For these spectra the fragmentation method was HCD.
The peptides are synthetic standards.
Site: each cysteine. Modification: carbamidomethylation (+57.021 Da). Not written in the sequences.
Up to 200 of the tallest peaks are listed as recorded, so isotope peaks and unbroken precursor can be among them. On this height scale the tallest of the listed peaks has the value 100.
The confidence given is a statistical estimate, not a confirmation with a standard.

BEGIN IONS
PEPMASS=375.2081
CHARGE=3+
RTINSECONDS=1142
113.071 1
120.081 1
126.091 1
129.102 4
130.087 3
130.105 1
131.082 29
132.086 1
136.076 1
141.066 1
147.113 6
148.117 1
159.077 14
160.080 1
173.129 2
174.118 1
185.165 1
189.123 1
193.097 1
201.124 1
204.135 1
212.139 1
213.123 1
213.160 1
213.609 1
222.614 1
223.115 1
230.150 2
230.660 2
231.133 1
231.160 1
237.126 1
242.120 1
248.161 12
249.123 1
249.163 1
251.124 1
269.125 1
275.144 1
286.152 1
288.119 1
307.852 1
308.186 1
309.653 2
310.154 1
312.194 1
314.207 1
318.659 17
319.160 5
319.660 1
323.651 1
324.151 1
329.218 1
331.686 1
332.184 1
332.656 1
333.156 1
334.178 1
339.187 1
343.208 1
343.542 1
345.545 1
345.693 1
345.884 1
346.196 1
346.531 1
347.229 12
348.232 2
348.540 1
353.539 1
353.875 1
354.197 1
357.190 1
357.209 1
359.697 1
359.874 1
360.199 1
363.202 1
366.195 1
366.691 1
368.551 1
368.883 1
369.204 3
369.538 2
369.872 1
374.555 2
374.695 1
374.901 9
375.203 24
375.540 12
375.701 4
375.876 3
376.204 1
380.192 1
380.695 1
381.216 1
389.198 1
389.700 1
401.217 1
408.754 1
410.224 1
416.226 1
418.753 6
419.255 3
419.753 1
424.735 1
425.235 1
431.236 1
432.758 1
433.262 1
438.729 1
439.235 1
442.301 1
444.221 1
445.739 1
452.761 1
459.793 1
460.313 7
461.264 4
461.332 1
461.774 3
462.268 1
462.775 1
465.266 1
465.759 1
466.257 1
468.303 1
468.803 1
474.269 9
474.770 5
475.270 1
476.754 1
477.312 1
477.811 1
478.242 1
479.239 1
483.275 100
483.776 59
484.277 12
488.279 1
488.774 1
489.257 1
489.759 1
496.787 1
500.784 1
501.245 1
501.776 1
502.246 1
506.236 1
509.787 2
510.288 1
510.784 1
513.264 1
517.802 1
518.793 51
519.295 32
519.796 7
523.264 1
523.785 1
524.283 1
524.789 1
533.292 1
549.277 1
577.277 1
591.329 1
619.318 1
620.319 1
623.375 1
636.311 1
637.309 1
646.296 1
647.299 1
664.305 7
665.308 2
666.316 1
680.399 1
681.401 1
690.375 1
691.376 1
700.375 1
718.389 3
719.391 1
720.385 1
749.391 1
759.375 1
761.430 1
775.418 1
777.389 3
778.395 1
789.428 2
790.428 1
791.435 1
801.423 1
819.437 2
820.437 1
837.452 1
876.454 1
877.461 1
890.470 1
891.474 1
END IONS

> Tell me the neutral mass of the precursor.
1122.602 Da = 3 × (m/z − 1.00728).

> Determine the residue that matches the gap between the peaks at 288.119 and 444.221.
The step is 156.102; arginine (R) has residue mass 156.101 and matches it.

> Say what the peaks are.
[(147.11, "y_1 +K"), (248.16, "y_2 +T"), (347.23, "y_3 +V"), (174.12, "y_3++"), (460.31, "y_4 +L"), (230.66, "y_4++"), (623.38, "y_5 +Y"), (312.19, "y_5++"), (680.40, "y_6 +G"), (418.75, "y_7++ +R"), (483.28, "y_8++ +E"), (518.79, "y_9++ +A"), (346.20, "y_9+++"), (159.08, "b_2 +SA"), (288.12, "b_3 +E"), (444.22, "b_4 +R"), (222.61, "b_4++"), (501.25, "b_5 +G"), (251.12, "b_5++"), (664.31, "b_6 +Y"), (332.66, "b_6++"), (777.39, "b_7 +L"), (389.20, "b_7++"), (876.45, "b_8 +V"), (438.73, "b_8++"), (489.26, "b_9++ +T"), (129.10, "y_1-H2O"), (130.09, "y_1-NH3"), (230.15, "y_2-H2O"), (231.13, "y_2-NH3"), (329.22, "y_3-H2O"), (442.30, "y_4-H2O"), (474.27, "y_8-H2O++"), (509.79, "y_9-H2O++"), (141.07, "b_2-H2O"), (213.61, "b_4-H2O++"), (242.12, "b_5-H2O++"), (646.30, "b_6-H2O"), (323.65, "b_6-H2O++"), (759.38, "b_7-H2O"), (380.19, "b_7-H2O++"), (131.08, "a_2"), (416.23, "a_4"), (636.31, "a_6"), (749.39, "a_7"), (369.20, "prec-H2O+++"), (173.13, "int(VT-CO)"), (185.17, "int(LV-CO)"), (201.12, "int(VT)"), (213.16, "int(LV)"), (286.15, "int(ER)"), (314.21, "int(LVT)"), (334.18, "int(GYL)"), (357.19, "int(AER)"), (506.24, "int(ERGY)"), (136.08, "imm. Y"), (130.11, "y_1-H2O isotope"), (132.09, "a_2 isotope"), (148.12, "y_1 isotope"), (160.08, "b_2 isotope"), (223.12, "b_4++ isotope"), (231.16, "y_4++ isotope"), (249.16, "y_2 isotope"), (324.15, "b_6-H2O++ isotope"), (333.16, "b_6++ isotope"), (346.53, "y_9+++ isotope"), (348.23, "y_3 isotope"), (369.54, "prec-H2O+++ isotope"), (369.87, "prec-H2O+++ 2nd isotope"), (380.70, "b_7-H2O++ isotope"), (389.70, "b_7++ isotope"), (419.26, "y_7++ isotope"), (419.75, "y_7++ 2nd isotope"), (439.24, "b_8++ isotope"), (474.77, "y_8-H2O++ isotope"), (475.27, "y_8-H2O++ 2nd isotope"), (483.78, "y_8++ isotope"), (484.28, "y_8++ 2nd isotope"), (489.76, "b_9++ isotope"), (502.25, "b_5 isotope"), (510.29, "y_9-H2O++ isotope"), (519.30, "y_9++ isotope"), (519.80, "y_9++ 2nd isotope"), (637.31, "a_6 isotope"), (647.30, "b_6-H2O isotope"), (665.31, "b_6 isotope"), (666.32, "b_6 2nd isotope"), (681.40, "y_6 isotope"), (778.40, "b_7 isotope"), (877.46, "b_8 isotope")]

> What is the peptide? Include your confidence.
SAERGYLVTK
Conf.: 99%